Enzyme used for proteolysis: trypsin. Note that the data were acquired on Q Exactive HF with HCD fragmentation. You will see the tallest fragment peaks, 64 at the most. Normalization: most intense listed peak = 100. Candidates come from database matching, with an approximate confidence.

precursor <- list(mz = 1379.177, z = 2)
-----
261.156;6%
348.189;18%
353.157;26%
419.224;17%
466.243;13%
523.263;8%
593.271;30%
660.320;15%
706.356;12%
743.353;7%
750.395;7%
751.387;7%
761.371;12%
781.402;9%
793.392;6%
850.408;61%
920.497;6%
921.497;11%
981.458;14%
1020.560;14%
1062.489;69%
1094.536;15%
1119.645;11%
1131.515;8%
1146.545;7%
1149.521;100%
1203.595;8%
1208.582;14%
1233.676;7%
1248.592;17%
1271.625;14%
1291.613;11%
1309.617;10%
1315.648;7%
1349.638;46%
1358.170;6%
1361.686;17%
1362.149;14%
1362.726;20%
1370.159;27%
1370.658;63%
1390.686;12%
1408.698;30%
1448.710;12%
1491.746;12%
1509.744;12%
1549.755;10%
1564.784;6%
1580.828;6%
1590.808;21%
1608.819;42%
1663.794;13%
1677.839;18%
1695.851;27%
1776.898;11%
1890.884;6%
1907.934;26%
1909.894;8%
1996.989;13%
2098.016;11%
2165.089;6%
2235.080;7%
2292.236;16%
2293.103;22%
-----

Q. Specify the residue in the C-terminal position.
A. Lysine, written K.

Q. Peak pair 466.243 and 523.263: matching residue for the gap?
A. Gap of 57.020 observed, consistent with residue mass 57.021 for glycine (G).

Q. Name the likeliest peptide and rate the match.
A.
1. TNHIGHTGYLNTVTVSPDGSLC[+71.0371]ASGGK	90%

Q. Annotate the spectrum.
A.
261.156: y3
348.189: y4
353.157: b3
419.224: y5
466.243: b4
523.263: b5
593.271: y6
660.320: b6
706.356: y7
743.353: b7-18
761.371: b7
793.392: y8
850.408: y9
981.458: b9
1062.489: y11
1094.536: b10
1131.515: y12-18
1146.545: y23^2+
1149.521: y12
1208.582: b11
1248.592: y13
1271.625: y25^2+
1291.613: b12-18
1309.617: b12
1349.638: y14
1370.159: precursor-18^2+
1370.658: precursor-17^2+
1390.686: b13-18
1408.698: b13
1448.710: y15
1491.746: b14-18
1509.744: b14
1549.755: y16
1580.828: a15
1590.808: b15-18
1608.819: b15
1663.794: y17
1677.839: b16-18
1695.851: b16
1776.898: y18
1890.884: b18-17
1907.934: b18
1996.989: y20
2098.016: y21
2235.080: y22

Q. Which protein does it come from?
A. Small ribosomal subunit protein RACK1 (RACK1, P63244), residues 186 to 212.